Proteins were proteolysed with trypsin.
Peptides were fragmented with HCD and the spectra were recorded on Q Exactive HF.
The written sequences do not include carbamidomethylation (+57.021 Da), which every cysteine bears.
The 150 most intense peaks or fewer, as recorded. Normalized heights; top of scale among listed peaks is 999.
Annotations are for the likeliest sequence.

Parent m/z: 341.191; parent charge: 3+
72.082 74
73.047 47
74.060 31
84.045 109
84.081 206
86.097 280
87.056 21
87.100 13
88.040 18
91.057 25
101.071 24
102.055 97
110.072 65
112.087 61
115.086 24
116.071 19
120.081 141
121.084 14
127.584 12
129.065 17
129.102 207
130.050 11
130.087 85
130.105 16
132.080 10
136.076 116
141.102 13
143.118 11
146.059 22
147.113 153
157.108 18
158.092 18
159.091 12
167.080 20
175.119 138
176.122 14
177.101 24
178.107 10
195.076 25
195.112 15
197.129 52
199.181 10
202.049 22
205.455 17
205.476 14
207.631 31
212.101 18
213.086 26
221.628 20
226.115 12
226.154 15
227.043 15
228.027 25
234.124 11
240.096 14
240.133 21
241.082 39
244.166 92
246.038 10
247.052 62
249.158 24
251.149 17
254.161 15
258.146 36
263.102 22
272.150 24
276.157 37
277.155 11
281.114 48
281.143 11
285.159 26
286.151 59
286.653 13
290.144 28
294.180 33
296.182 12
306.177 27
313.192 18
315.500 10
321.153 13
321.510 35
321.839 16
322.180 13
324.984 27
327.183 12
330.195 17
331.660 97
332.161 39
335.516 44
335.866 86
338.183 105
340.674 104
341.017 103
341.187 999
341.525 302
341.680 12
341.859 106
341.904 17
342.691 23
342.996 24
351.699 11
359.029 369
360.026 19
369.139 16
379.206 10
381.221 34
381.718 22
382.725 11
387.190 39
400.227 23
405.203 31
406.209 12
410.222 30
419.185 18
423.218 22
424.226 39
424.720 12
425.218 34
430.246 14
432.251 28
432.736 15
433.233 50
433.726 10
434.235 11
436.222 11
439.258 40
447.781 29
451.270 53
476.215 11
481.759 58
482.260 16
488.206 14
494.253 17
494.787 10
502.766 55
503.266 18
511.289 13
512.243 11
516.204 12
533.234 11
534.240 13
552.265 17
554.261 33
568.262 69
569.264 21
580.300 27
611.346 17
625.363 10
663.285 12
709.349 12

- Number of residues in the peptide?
  It has 7 residues.

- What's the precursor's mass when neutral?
  1020.551 Da, i.e. (m/z − 1.00728) × 3.

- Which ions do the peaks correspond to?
  341.19  prec+++
341.53  prec+++ isotope
86.10  imm(L/I)
175.12  y_1
136.08  imm(Y)
84.05  imm(E-H2O)
341.86  prec+++ 2nd isotope
338.18  y_2
102.06  imm(E)
112.09  imm(R-NH3)
286.15  b_4++
451.27  y_3
433.23  y_6++
335.52  prec-NH3+++
424.23  b_6++
425.22  b_3-NH3
554.26  b_4-NH3
580.30  y_4
221.63  b_3++
157.11  b_2++
158.09  y_1-NH3
176.12  y_1 isotope
286.65  b_4++ isotope
321.15  y_2-NH3
87.10  imm(L/I) isotope
709.35  y_5
424.72  y_6-NH3++
296.18  b_2-NH3

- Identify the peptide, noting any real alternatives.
  RREELYR (99%)

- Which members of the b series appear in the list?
  b2, b3, b4 and b6.